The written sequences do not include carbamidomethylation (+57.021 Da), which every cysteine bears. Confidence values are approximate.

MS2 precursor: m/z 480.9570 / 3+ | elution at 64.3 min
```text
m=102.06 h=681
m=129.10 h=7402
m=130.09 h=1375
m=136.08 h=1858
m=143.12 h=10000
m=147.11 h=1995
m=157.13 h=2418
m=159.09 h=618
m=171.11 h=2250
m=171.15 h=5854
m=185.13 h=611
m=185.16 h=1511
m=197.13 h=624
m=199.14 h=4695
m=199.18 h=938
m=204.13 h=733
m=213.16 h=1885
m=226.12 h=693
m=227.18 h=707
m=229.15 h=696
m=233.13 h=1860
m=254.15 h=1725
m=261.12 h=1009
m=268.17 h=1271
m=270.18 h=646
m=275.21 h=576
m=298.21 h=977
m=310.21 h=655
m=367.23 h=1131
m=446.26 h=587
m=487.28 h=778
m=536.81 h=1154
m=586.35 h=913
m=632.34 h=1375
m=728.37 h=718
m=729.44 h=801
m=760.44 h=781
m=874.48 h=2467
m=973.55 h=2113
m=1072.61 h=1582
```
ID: GIVVVVNKWDAIK (confidence 99%)
Theoretical neutral mass: 1439.8500 Da; Protein: GTPase Der (der, Q8DS90); Species: Streptococcus mutans
Assigned peaks: y1-H2O 129.10, y1-NH3 130.09, a2 143.12, y1 147.11, internal AI-CO 157.13, Imm-W 159.09, b2 171.11, internal VV-CO 171.15, internal AI 185.13, internal IV-CO 185.16, internal VV 199.14, internal IV 213.16, b3 270.18, internal VVV 298.21, y4 446.26, y8 2+ 487.28, y9 2+ 536.81, y10 2+ 586.35, y5 632.34, y6 760.44, y7 874.48, y8 973.55, y9 1072.61

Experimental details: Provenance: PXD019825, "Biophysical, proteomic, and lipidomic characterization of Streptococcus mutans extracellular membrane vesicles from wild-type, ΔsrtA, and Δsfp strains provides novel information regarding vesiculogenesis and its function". Organism of origin: Streptococcus mutans serotype C. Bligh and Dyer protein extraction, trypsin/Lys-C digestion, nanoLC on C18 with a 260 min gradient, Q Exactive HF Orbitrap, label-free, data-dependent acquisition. Conditions of this sample: material: cytoplasmic membrane; medium: Terleckyj defined medium; genotype: srtA deletion. Digestion of the proteins employed trypsin. Measurements were performed with Q Exactive HF as the instrument.